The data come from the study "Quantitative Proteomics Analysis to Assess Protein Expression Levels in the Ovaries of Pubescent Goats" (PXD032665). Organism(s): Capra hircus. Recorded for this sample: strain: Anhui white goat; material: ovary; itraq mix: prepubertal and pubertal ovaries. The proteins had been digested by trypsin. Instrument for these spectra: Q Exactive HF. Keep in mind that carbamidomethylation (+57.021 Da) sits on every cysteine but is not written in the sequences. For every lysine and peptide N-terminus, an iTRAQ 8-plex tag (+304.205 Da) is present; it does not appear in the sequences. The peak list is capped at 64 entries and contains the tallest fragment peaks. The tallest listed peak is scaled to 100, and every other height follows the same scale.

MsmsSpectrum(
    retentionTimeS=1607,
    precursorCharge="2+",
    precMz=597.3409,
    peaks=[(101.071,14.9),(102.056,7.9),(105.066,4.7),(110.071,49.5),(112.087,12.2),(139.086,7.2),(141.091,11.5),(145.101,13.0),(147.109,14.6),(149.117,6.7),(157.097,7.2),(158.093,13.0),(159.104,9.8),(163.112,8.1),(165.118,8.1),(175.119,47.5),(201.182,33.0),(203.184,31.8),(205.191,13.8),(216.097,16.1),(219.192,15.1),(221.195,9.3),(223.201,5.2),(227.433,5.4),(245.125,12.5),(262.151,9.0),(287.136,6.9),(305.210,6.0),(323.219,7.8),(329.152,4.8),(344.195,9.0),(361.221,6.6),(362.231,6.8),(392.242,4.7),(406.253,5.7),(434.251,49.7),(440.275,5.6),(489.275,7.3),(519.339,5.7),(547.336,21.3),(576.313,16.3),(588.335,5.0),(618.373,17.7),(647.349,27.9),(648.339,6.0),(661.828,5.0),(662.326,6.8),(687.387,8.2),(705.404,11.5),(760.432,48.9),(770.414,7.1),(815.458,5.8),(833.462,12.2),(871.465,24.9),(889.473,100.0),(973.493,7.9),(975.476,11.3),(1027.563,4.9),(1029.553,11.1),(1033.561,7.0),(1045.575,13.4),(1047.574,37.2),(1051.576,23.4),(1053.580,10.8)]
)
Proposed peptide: ELASQVSR [0.99]
Mods: only the fixed ones | Formula: C43[13C]7H88N15[15N]O17 | Explained intensity: 40% | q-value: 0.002 | Neutral mass: 1192.667 Da | Order taken from the database: none
Identified fragments: 434.251 -> b1, 760.432 -> y7, 175.119 -> y1, 647.349 -> y6, 547.336 -> b2, 618.373 -> b3, 576.313 -> y5, 101.071 -> imm(Q), 158.093 -> y1-17, 245.125 -> y2-17, 112.087 -> imm(R-17), 833.462 -> b5, 705.404 -> b4, 262.151 -> y2, 344.195 -> y3-17, 687.387 -> b4-18, 102.056 -> imm(E), 489.275 -> y4, 287.136 -> internal-ASQ, 361.221 -> y3, 305.210 -> cleaved tag, 815.458 -> b5-18, 519.339 -> a2, 406.253 -> a1, 588.335 -> precursor-18^2+